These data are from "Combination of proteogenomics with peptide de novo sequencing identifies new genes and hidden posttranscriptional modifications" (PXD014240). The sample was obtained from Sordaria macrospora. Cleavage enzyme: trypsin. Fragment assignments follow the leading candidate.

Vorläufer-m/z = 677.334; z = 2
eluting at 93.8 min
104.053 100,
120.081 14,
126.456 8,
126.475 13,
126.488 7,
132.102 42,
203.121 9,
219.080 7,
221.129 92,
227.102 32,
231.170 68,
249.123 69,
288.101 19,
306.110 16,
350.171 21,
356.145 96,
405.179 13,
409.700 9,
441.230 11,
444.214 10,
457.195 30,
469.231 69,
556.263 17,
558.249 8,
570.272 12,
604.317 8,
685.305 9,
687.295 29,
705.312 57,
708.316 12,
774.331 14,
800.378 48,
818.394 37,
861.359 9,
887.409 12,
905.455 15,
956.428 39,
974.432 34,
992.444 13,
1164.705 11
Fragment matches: y1 (132.102), y2 (231.170), b2 (249.123), b3 (350.171), b6 (705.312), b7 (818.394), b6-H2O (687.295), b7-H2O (800.378), b8-H2O (887.409), a2 (221.129), internal-SM (219.080), internal-PE (227.102), internal-SSM-H2O (288.101), internal-SSM (306.110), internal-PEE (356.145), internal-SSMV (405.179), internal-TPEE (457.195), internal-PEEI (469.231), internal-PEEIS (556.263), imm. M (104.053), imm. F (120.081)
Suggested sequence: TFTPEEISSMVL [99%]
Cleavages seen: 6 of 11; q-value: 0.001; Taxon: Sordaria macrospora; Measured neutral mass: 1352.653 Da; Termini: one end was not made by the enzyme